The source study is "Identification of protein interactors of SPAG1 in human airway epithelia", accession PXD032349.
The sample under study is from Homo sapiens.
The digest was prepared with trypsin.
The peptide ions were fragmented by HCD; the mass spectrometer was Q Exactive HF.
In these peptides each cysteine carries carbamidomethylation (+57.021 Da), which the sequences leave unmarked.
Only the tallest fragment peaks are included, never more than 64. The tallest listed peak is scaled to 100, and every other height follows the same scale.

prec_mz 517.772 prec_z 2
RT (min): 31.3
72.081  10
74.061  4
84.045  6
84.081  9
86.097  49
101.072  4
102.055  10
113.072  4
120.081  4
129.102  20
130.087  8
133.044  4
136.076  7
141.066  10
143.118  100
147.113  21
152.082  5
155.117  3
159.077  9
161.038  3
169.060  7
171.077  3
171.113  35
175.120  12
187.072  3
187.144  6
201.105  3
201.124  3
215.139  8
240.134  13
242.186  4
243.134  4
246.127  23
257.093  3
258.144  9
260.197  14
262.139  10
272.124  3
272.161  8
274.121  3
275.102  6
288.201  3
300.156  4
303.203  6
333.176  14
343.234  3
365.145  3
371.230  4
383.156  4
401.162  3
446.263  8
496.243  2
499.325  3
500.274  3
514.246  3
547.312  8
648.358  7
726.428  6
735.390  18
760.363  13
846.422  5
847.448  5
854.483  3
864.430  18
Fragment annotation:
a(2)	143.118
immonium L/I	86.097
b(2)	171.113
y(1)	147.113
y(1)-18	129.102
y(8)	864.430
y(7)	735.390
y(3)	333.176
immonium E	102.055
y(2)	262.139
immonium K-17	84.081
internal AD-28	159.077
y(5)	547.312
internal TL	215.139
y(1)-17	130.087
y(4)	446.263
a(3)	272.161
y(6)	648.358
immonium E-18	84.045
internal TL-28	187.144
y(8)-18	846.422
b(3)	300.156
internal LE	243.134
immonium T	74.061
internal AD	187.072
Best hit: GLESTTLADK - 0.99
Modifications: none
Theoretical neutral mass: 1033.5292 Da
Bond coverage: 8 of 9
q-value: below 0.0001
Protein match: Cysteine and glycine-rich protein 1 (CSRP1, P21291)
Protein's organism: Homo sapiens
Measured neutral mass: 1033.529 Da
Stretches of unproven order: G1-L2